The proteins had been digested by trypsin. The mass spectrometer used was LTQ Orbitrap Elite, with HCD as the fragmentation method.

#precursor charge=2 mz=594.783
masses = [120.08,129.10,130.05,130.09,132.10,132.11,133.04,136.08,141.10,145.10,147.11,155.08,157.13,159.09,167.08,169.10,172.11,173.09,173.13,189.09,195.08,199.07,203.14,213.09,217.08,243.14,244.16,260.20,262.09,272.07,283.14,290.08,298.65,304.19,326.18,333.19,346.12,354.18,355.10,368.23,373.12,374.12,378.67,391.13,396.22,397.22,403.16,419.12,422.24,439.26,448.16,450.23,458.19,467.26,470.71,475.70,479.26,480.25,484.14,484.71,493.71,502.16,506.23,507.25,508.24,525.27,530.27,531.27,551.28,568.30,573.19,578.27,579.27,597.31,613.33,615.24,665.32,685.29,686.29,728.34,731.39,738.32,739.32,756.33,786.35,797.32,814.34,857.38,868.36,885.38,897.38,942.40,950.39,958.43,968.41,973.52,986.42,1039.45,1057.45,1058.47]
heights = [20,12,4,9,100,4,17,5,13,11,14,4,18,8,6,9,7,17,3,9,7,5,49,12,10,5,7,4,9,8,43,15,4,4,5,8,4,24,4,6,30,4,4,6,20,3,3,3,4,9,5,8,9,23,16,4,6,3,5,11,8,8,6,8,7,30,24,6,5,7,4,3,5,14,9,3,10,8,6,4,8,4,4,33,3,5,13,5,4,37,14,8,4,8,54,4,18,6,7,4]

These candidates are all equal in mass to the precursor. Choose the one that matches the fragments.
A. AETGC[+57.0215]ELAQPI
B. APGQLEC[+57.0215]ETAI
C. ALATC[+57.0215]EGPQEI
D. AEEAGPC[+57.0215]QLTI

APGQLEC[+57.0215]ETAI, option B. Matched b and y ions: 2 for A, 10 for B, 2 for C and 3 for D.

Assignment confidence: confident
Peak annotations: 132.10 -> y1; 968.41 -> b9-H2O; 203.14 -> y2; 283.14 -> internal PGQ; 885.38 -> b8; 756.33 -> b7; 373.12 -> internal C[+57.0215]ET-H2O; 525.27 -> internal PGQLE; 354.18 -> b4; 467.26 -> b5; 396.22 -> internal PGQL; 986.42 -> b9; 133.04 -> imm(C(cam)); 141.10 -> a2; 439.26 -> a5; 169.10 -> b2; 450.23 -> b5-NH3; 685.29 -> internal PGQLEC[+57.0215]; 958.43 -> a9; 1057.45 -> b10; 391.13 -> internal C[+57.0215]ET; 1039.45 -> b10-H2O; 579.27 -> b6-NH3; 857.38 -> a8; 326.18 -> a4; 728.34 -> a7; 304.19 -> y3; 738.32 -> b7-H2O; 403.16 -> internal LEC[+57.0215]